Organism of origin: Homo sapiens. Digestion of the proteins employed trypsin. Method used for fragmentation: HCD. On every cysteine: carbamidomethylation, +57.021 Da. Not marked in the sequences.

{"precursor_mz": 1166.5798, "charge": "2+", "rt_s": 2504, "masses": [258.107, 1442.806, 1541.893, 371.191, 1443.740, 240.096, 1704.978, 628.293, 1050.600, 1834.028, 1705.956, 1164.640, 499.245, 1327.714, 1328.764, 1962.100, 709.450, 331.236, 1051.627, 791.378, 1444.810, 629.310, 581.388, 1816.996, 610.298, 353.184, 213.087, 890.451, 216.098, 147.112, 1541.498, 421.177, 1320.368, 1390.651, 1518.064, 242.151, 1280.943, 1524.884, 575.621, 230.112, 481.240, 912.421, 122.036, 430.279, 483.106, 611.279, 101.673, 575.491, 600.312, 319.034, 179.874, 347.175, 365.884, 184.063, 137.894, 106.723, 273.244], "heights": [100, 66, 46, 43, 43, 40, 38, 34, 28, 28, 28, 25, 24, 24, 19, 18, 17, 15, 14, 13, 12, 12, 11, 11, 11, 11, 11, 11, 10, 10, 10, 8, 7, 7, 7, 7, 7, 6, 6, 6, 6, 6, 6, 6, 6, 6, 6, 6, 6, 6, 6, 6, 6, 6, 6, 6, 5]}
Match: (ac)-SQIQEYVDYNGGAGVQHIALK (high, 99%)
Formula: C103H158N28O34
Monoisotopic mass: 2331.1495 Da
Bonds covered: 9 of 20
Protein match: 4-hydroxyphenylpyruvate dioxygenase (HPD, P32754)
Observed mass: 2331.145 Da
Residues the ladder does not order: S1-Q2, Y6-D8, G11-I18, A19-L20
Explained peaks:
258.107 → b2
371.191 → b3
240.096 → b2-H2O
628.293 → b5
1050.600 → y11
1164.640 → y12
499.245 → b4
1327.714 → y13
331.236 → y3
353.184 → b3-H2O
147.112 → y1
242.151 → int(QI)
230.112 → a2
481.240 → b4-H2O